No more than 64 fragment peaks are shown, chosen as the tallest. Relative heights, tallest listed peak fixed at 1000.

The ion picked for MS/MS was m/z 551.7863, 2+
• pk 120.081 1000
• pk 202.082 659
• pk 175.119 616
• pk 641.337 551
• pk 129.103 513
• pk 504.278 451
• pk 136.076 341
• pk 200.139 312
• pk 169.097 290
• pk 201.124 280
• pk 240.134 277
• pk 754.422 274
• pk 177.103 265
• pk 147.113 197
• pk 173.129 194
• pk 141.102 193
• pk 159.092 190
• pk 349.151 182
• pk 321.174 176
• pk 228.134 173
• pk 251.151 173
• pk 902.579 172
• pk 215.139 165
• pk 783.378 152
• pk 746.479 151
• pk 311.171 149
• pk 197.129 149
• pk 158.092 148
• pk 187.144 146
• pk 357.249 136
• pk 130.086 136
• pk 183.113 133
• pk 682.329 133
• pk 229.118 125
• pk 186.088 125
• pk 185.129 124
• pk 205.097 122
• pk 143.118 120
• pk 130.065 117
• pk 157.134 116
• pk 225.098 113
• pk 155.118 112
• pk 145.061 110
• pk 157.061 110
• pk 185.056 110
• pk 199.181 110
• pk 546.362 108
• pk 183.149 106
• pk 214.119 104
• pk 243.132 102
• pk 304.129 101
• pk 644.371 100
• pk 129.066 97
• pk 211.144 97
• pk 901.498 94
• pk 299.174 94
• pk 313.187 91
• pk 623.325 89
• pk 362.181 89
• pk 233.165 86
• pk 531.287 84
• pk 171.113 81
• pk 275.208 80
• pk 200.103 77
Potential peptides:
#1 SNFLHSLER (prob. 99%)
Modified residues: none; Formula: C48H75N15O15; Calculated mass: 1101.5567 Da; Precursor error: +1.2 ppm; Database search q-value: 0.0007; Observed mass: 1101.558 Da; Specificity: one end was not made by the enzyme; Order not fixed by the main ion series: S1-N2, S6-E8
Peak identities:
| m/z | ion |
|---|---|
| 175.119 | y1+ |
| 504.278 | y4+ |
| 641.337 | y5+ |
| 321.174 | y5++ |
| 754.422 | y6+ |
| 901.498 | y7+ |
| 202.082 | b2+ |
| 349.151 | b3+ |
| 158.092 | y1-NH3+ |
| 623.325 | y5-H2O+ |
| 185.056 | b2-NH3+ |
| 120.081 | immonium F |

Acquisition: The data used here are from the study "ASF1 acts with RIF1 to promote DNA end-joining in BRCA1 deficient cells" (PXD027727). The sample was sourced from Homo sapiens. Recorded for this sample: strain: HEK293T; material: cells; genotype: overexpression of SFB-tagged ASF1A; treatment: bait: SFB-ASF1A; extract: tandem affinity purification. The enzyme used for digestion was trypsin. Fragmentation by HCD; spectra measured on Q Exactive HF.